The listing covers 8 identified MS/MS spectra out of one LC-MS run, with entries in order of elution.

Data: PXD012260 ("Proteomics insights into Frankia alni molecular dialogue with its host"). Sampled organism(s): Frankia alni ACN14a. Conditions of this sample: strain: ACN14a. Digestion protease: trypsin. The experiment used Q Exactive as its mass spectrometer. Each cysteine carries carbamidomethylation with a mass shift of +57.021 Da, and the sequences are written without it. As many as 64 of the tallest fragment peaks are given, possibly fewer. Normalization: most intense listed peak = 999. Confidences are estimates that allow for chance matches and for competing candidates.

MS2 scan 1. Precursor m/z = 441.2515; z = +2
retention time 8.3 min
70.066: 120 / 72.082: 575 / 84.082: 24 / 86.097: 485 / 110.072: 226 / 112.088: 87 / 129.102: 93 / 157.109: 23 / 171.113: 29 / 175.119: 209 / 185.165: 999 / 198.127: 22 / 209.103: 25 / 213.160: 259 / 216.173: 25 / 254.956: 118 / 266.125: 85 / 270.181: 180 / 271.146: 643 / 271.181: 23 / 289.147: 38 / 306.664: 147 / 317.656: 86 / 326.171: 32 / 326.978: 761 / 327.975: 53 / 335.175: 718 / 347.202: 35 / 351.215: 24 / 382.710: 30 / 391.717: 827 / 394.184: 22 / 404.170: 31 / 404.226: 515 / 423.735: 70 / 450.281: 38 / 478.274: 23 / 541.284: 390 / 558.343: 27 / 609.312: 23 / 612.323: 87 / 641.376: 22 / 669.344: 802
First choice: VLGAHGATR
ID confidence: near certain, 99%
Mods: none
Error: +0.6 ppm
Fragment assignments: 72.08 is Imm-V; 86.10 is Imm-L/I; 110.07 is Imm-H; 112.09 is Imm-R-NH3; 157.11 is y1-H2O; 171.11 is internal-LG; 175.12 is y1; 185.17 is a2; 209.10 is internal-AH; 213.16 is b2; 266.13 is internal-GAH; 270.18 is b3; 271.15 is y5++; 306.66 is y6++; 326.17 is y7-H2O++; 335.18 is y7++; 347.20 is y3; 382.71 is y8-H2O++; 391.72 is y8++; 404.23 is y4; 450.28 is a5; 478.27 is b5; 541.28 is y5; 612.32 is y6; 669.34 is y7

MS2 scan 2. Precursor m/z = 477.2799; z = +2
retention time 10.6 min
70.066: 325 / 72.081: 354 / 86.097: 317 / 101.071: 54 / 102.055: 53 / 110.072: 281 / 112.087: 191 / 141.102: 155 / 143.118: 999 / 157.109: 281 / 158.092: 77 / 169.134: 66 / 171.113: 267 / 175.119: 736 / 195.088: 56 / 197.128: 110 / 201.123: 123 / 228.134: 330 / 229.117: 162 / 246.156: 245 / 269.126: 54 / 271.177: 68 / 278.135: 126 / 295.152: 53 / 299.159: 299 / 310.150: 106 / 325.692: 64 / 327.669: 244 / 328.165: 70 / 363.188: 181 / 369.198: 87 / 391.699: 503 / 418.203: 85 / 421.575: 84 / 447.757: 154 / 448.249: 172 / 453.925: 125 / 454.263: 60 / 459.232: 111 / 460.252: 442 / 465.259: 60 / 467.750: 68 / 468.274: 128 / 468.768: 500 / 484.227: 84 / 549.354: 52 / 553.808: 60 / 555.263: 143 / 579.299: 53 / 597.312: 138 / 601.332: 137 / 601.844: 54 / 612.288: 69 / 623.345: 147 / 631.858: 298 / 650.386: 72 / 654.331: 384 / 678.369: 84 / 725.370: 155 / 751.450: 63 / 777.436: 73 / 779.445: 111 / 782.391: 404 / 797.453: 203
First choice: RPVPVTER
ID confidence: near certain, 99%
Mods: none
Error: -0.2 ppm
Fragment assignments: 70.07 is Imm-P; 72.08 is Imm-V; 102.06 is Imm-E; 112.09 is Imm-R-NH3; 157.11 is y1-H2O; 158.09 is y1-NH3; 175.12 is y1; 468.27 is parent-H2O++; 468.77 is parent-NH3++; 549.35 is b5; 601.33 is y5; 623.35 is internal-PVPVTE; 751.45 is a7; 779.45 is b7; 797.45 is y7
Probable co-eluting peptide: HRVEGVVVHGDAR (3+), giving 246.16 is y2; 418.20 is y4; 555.26 is y5; 579.30 is b5; 654.33 is y6; 678.37 is b6; 777.44 is b7

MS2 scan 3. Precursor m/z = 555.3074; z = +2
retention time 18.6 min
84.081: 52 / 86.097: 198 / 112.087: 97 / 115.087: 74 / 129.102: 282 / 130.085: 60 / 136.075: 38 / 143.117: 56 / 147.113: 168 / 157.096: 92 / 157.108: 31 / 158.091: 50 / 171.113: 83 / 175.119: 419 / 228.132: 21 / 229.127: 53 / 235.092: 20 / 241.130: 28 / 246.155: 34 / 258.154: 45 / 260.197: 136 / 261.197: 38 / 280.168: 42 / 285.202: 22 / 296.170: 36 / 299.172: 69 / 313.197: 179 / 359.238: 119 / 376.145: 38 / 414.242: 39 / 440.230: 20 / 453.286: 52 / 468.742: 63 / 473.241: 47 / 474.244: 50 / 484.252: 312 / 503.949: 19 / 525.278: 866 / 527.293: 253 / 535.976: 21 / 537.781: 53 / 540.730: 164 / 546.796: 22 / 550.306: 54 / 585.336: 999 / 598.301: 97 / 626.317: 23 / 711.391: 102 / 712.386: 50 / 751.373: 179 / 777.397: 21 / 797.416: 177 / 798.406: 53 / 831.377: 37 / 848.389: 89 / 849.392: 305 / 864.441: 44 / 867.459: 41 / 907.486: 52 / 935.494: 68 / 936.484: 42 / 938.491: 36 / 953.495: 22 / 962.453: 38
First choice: GVRPDPEIAR
ID confidence: near certain, 99%
Mods: none
Error: +1.2 ppm
Fragment assignments: 86.10 is Imm-L/I; 112.09 is Imm-R-NH3; 129.10 is a2; 157.10 is b2; 157.11 is y1-H2O; 158.09 is y1-NH3; 175.12 is y1; 229.13 is y2-NH3; 246.16 is y2; 285.20 is a3; 296.17 is b3-NH3; 313.20 is b3; 359.24 is y3; 468.74 is y8-NH3++; 525.28 is b5; 546.80 is parent-NH3++; 585.34 is y5; 751.37 is b7; 797.42 is y7; 935.49 is b9; 936.48 is y8-NH3

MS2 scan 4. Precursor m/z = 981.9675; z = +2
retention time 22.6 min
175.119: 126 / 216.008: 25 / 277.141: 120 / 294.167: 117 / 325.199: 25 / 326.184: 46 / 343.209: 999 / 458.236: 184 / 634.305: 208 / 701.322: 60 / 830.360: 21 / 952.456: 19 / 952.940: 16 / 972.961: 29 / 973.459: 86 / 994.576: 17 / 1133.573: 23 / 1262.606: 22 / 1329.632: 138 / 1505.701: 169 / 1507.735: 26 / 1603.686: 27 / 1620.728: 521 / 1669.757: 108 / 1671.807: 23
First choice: HRPQDAVLSEEGADDPAR
ID confidence: very likely, 90%
Mods: none
Error: +0.7 ppm
Fragment assignments: 175.12 is y1; 277.14 is b2-NH3; 294.17 is b2; 325.20 is y3-H2O; 326.18 is y3-NH3; 343.21 is y3; 458.24 is y4; 634.31 is b5; 701.32 is y7; 830.36 is y8; 972.96 is parent-H2O++; 973.46 is parent-NH3++; 1133.57 is b10; 1262.61 is b11; 1329.63 is y13; 1505.70 is b14; 1603.69 is b15-NH3; 1620.73 is b15; 1669.76 is y16

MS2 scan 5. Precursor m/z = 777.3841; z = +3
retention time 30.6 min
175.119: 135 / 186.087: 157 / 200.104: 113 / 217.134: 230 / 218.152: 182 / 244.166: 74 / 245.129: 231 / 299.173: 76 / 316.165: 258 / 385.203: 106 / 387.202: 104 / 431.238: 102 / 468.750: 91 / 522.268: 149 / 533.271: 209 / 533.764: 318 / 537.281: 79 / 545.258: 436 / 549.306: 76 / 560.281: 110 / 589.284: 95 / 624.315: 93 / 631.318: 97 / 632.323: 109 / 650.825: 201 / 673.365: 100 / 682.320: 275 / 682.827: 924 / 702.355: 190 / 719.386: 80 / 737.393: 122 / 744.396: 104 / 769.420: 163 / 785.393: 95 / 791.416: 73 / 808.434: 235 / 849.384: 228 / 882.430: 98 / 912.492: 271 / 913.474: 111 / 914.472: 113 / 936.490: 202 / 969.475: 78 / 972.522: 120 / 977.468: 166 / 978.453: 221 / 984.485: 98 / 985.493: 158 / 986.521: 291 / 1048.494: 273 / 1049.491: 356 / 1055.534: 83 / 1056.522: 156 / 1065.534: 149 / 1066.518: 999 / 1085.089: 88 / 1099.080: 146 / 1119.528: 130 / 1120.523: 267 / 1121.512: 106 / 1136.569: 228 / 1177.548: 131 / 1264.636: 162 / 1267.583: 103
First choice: NALTHSLAQEAQPSSIHPDDAK
ID confidence: near certain, 99%
Mods: none
Error: +0.3 ppm
Fragment assignments: 186.09 is b2; 200.10 is internal-AQ; 218.15 is y2; 299.17 is b3; 468.75 is b9++; 522.27 is internal-PSSIH; 533.27 is b10++; 533.76 is y10++; 537.28 is b5; 545.26 is y5; 560.28 is b11-NH3++; 589.28 is y11-NH3++; 624.32 is b6; 682.32 is y6; 719.39 is b7-H2O; 737.39 is b7; 791.42 is b8-NH3; 808.43 is b8; 882.43 is y8; 936.49 is b9; 969.48 is y9; 1048.49 is b10-NH3; 1049.49 is y10-NH3; 1065.53 is b10; 1066.52 is y10; 1119.53 is b11-NH3; 1136.57 is b11; 1177.55 is y11-NH3; 1264.64 is b12

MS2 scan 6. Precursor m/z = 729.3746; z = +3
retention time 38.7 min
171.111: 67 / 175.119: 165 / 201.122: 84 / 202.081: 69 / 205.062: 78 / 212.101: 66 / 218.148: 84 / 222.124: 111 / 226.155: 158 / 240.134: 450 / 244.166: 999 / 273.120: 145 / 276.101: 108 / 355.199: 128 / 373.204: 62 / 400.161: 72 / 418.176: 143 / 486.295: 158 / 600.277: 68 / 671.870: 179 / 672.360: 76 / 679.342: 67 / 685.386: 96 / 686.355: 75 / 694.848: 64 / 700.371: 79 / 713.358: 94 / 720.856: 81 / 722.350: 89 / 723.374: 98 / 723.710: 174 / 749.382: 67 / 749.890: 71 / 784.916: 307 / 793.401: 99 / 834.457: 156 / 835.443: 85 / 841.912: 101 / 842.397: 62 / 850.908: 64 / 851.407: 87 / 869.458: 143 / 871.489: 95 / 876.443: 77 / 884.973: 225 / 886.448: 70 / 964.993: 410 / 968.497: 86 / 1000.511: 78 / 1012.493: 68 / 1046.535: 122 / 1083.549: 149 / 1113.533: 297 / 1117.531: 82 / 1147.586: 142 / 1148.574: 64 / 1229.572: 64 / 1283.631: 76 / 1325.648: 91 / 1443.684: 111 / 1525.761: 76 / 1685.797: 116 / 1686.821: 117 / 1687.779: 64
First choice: EKCTVAALRAEAADVDIEPK
ID confidence: near certain, 99%
Mods: only the fixed ones
Error: -1.3 ppm
Fragment assignments: 171.11 is internal-VA; 201.12 is internal-TV; 226.16 is y2-H2O; 240.13 is b2-H2O; 244.17 is y2; 355.20 is y3-H2O; 373.20 is y3; 400.16 is b3-H2O; 418.18 is b3; 486.30 is y4; 600.28 is b5-H2O; 686.36 is b13++; 723.37 is parent-H2O+++; 723.71 is parent-NH3+++; 784.92 is y15++; 793.40 is b15++; 834.46 is y16++; 841.91 is b16-H2O++; 842.40 is b16-NH3++; 850.91 is b16++; 851.41 is b16++ M+1; 884.97 is y17++; 886.45 is y8; 964.99 is y18++; 1083.55 is b10-NH3; 1283.63 is b12-NH3

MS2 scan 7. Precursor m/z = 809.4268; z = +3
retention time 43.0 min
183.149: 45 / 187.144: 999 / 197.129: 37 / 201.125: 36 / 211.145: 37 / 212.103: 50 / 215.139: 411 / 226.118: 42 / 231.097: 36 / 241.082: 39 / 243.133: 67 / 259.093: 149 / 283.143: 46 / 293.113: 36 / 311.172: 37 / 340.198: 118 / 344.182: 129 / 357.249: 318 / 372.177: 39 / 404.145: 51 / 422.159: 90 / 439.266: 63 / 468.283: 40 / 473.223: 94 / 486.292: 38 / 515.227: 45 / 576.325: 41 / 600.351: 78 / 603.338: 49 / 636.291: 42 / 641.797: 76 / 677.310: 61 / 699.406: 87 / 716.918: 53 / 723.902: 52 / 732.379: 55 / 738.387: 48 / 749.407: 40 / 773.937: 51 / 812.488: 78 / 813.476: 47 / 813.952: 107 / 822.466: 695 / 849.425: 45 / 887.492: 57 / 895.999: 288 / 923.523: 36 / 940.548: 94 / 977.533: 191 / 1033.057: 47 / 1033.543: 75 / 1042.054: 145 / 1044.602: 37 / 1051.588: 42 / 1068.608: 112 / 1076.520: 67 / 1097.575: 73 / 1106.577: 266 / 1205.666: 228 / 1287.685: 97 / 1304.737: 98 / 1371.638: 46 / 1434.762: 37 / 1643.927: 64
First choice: TLEEYFPNKVHQQLVNEPLK
ID confidence: near certain, 99%
Mods: none
Error: -2.3 ppm
Fragment assignments: 183.15 is internal-PL-CO; 187.14 is a2; 197.13 is b2-H2O; 211.15 is internal-PL; 212.10 is internal-PN; 215.14 is b2; 231.10 is internal-EE-CO; 241.08 is internal-EE-H2O; 243.13 is internal-LE; 259.09 is internal-EE; 293.11 is internal-EY; 340.20 is internal-PNK; 344.18 is b3; 357.25 is y3; 372.18 is internal-LEE; 404.15 is internal-EEY-H2O; 422.16 is internal-EEY; 439.27 is internal-PNKV; 468.28 is y4-H2O; 473.22 is b4; 486.29 is y4; 576.33 is internal-PNKVH; 603.34 is y10++; 636.29 is b5; 699.41 is y6; 716.92 is y12++; 773.94 is y13++; 812.49 is y7; 813.95 is y14-NH3++; 822.47 is y14++; 887.49 is y15-NH3++; 896.00 is y15++; 923.52 is y8-NH3; 940.55 is y8; 977.53 is y16++; 1033.06 is y17-H2O++; 1033.54 is y17-NH3++; 1042.05 is y17++; 1051.59 is y9-NH3; 1068.61 is y9; 1097.58 is y18-H2O++; 1106.58 is y18++; 1205.67 is y10; 1304.74 is y11; 1643.93 is y14

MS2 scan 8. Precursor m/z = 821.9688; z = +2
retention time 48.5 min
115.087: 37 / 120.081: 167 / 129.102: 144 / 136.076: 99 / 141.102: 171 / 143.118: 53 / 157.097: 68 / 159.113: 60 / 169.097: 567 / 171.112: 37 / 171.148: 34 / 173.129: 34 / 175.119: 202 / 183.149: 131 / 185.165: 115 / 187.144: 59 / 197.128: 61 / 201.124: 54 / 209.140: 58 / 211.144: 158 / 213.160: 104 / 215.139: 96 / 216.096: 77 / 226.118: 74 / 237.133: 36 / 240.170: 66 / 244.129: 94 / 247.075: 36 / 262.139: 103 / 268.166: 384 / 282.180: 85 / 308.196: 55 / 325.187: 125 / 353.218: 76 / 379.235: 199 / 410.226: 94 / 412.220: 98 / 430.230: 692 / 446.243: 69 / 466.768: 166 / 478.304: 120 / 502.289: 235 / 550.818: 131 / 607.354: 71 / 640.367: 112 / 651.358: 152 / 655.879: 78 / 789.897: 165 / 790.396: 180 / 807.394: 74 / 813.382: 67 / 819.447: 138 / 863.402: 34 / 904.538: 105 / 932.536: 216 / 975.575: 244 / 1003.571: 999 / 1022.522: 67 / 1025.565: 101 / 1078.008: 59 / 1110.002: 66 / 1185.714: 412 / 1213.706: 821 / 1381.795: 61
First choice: RPASPAAPALAPLPAVGS
ID confidence: very likely, 90%
Mods: none
Error: +1.7 ppm
Fragment assignments: 129.10 is internal-VG-CO; 141.10 is internal-PA-CO; 143.12 is internal-AV-CO; 157.10 is internal-VG; 169.10 is internal-PA; 171.11 is internal-AV; 183.15 is internal-PL-CO; 211.14 is internal-PL; 237.13 is b2-NH3; 244.13 is y3-H2O; 262.14 is y3; 268.17 is internal-PAV; 282.18 is internal-PAL; 308.20 is internal-PLP; 325.19 is internal-PAVG; 353.22 is internal-APAL; 379.24 is internal-APLP; 410.23 is b9++; 412.22 is y5-H2O; 430.23 is y5; 466.77 is b10++; 478.30 is internal-PLPAV; 502.29 is b11++; 550.82 is b12++; 607.35 is b13++; 640.37 is y7; 651.36 is b7; 655.88 is b14++; 819.45 is b9; 904.54 is a10; 932.54 is b10; 975.58 is a11; 1003.57 is b11; 1185.71 is a13; 1213.71 is b13; 1381.80 is b15